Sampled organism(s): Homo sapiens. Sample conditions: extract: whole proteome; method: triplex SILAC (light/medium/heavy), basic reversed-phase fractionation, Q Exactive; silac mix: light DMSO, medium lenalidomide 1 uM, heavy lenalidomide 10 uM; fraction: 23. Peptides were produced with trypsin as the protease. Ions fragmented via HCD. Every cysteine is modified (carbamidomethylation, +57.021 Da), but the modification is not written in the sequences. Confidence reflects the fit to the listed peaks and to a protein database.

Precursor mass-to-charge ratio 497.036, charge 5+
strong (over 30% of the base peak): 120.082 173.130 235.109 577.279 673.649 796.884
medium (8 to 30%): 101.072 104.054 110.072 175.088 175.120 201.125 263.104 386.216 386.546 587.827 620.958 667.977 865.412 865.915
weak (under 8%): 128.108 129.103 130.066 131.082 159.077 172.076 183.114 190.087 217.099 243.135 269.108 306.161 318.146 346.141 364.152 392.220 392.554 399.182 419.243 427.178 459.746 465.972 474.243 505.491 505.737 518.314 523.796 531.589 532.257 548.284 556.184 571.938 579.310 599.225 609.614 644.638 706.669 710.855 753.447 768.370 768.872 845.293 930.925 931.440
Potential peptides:
1. DFTVSAMHGDMDQKERDVIMR - 0.99
Formula: C102H165N31O35S3; Calculated monoisotopic mass: 2480.1246 Da; Intensity explained: 82%; Protein's organism: Homo sapiens; Measured neutral mass: 2480.144 Da; Order not shown by the fragments: D1-F2, M11-D12, E15-D17
Annotated peaks:
- 175.120: y1 +R
- 306.161: y2 +M
- 419.243: y3 +I
- 518.314: y4 +V
- 459.746: y7(2+) +ERD
- 523.796: y8(2+) +K
- 587.827: y9(2+) +Q
- 392.220: y9(3+)
- 710.855: y11(2+) +MD
- 474.243: y11(3+)
- 768.370: y12(2+) +D
- 796.884: y13(2+) +G
- 531.589: y13(3+)
- 865.412: y14(2+) +H
- 577.279: y14(3+)
- 930.925: y15(2+) +M
- 620.958: y15(3+)
- 644.638: y16(3+) +A
- 673.649: y17(3+) +S
- 706.669: y18(3+) +V
- 263.104: b2 +DF
- 364.152: b3 +T
- 386.216: y6-18(2+)
- 579.310: y9-17(2+)
- 346.141: b3-18
- 235.109: a2
- 131.082: internal SA-28
- 159.077: internal SA
- 173.130: internal TV-28
- 183.114: internal TV-18
- 201.125: internal TV
- 269.108: internal MH
- 427.178: internal SAMH
- 101.072: imm(Q)
- 104.054: imm(M)
- 110.072: imm(H)
- 120.082: imm(F)
- 392.554: y9(3+) isotope
- 768.872: y12(2+) isotope
- 865.915: y14(2+) isotope